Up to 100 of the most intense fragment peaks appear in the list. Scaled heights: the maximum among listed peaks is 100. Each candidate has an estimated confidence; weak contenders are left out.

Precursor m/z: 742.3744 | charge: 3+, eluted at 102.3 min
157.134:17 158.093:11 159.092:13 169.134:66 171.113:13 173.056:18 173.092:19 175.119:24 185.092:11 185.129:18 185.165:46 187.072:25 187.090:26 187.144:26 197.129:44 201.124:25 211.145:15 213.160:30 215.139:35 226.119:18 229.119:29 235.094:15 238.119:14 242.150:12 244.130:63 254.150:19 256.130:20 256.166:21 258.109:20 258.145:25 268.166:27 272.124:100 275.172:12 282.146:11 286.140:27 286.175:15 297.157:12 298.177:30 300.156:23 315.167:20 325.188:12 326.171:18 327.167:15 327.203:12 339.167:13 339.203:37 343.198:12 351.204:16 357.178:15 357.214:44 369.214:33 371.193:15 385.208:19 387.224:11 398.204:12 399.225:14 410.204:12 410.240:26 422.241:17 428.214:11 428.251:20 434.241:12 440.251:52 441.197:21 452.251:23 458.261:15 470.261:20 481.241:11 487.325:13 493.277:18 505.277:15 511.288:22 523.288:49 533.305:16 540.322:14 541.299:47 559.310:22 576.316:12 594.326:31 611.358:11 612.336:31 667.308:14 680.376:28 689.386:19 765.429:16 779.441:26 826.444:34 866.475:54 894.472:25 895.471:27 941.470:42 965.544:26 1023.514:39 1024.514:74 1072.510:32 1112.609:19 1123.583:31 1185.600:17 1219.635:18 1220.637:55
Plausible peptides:
1. DGVIVEGLADALMN[Deamidated]HSDLVQK, 99%
Molecular formula: C95H157N25O34S
Theoretical neutral mass: 2224.1045 Da
Mass error: -1.4 ppm
Explained intensity: 18%
Bond coverage: 10 of 20
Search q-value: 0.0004
Residues whose order the peaks leave open: D1-G2, V5-A11, S16-D17, L18-V19, Q20-K21
Assigned peaks: b3 at 272.124; a3 at 244.130; y3-17 at 357.214; y8 at 941.470; y7 at 826.444; y9 at 1072.510; y2-17 at 258.145; y6 at 689.386; b4 at 385.208; b2 at 173.056; y10 at 1185.600; y4 at 487.325; y2 at 275.172

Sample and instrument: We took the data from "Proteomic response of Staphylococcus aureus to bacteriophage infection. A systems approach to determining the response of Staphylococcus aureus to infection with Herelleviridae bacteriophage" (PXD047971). The specimen is from Staphylococcus aureus. Sample details: strain: SA191REV (sequence type 239); material: cells; medium: LB. enzyme=trypsin. Measurements were performed with Q Exactive HF as the instrument.